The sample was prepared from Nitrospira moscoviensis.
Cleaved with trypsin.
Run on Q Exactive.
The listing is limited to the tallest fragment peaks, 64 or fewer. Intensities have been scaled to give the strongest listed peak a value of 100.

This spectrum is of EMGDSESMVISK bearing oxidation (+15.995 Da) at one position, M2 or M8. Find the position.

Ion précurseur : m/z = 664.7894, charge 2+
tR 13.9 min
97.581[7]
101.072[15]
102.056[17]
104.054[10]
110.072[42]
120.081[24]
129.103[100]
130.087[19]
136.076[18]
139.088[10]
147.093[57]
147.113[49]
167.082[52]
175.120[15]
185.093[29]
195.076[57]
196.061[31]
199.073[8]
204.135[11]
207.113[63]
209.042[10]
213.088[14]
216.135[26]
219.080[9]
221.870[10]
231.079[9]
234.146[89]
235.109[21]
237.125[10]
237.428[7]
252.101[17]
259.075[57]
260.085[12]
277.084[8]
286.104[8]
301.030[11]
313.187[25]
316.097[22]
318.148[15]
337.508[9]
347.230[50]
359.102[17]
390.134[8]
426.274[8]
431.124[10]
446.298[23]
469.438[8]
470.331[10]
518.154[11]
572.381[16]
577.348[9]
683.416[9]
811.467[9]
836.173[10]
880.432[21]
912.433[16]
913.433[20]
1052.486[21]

Fits M2, not M8: y5 at 577.348, y8 at 880.432 and y10 at 1052.486. It sits on M2: EM[+15.9949]GDSESMVISK.

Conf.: 99%
Labelled peaks:
| m/z | ion |
|---|---|
| 102.056 | a1 |
| 104.054 | Imm-M |
| 129.103 | y1-H2O |
| 130.087 | y1-NH3 |
| 147.113 | y1 |
| 213.088 | b2-CH4SO |
| 216.135 | y2-H2O |
| 234.146 | y2 |
| 259.075 | b2-H2O |
| 277.084 | b2 |
| 316.097 | b3-H2O |
| 318.148 | int SMV |
| 347.230 | y3 |
| 431.124 | b4-H2O |
| 446.298 | y4 |
| 518.154 | b5-H2O |
| 577.348 | y5 |
| 880.432 | y8 |
| 1052.486 | y10 |